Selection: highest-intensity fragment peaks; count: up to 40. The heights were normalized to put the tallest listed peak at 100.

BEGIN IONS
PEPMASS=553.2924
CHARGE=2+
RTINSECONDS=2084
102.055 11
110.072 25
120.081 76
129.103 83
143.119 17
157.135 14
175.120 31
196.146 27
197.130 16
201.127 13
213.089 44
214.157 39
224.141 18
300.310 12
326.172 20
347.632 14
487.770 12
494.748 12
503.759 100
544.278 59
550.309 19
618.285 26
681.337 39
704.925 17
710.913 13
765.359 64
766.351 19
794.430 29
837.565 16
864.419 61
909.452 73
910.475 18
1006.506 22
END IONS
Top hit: VPDLMEFVR, secure
Modifications: none | Theoretical neutral mass: 1104.5638 Da | Mass error: +5.9 ppm | Matched intensity: 52% | Bonds covered: 6 of 8 | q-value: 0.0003 | Protein: Riboflavin biosynthesis protein RibBA (ribBA, A0A8S0WGE8) | Organism: Acididesulfobacillus acetoxydans | Measured neutral mass: 1104.570 Da | Order not shown by the fragments: E6-V8
Marked peaks:
- 503.76: y8^2
- 120.08: imm. F
- 909.45: y7
- 544.28: p-H2O^2
- 213.09: internal-PD
- 681.34: y5
- 175.12: y1
- 794.43: y6
- 1006.51: y8
- 326.17: internal-PDL
- 550.31: y4
- 197.13: b2
- 494.75: y8-H2O^2
- 102.06: imm. E

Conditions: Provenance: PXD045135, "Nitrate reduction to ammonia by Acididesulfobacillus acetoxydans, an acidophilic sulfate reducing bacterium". Species of origin: Acididesulfobacillus acetoxydans. Sample conditions: strain: DSM 29876; material: cells; medium: anoxic basal medium with glycerol and yeast extract; time: mid-exponential phase; treatment: sulfate as electron acceptor (20 mM sulfate). The digestion used trypsin. Instrument: Orbitrap Exploris 480 (fragmentation by HCD).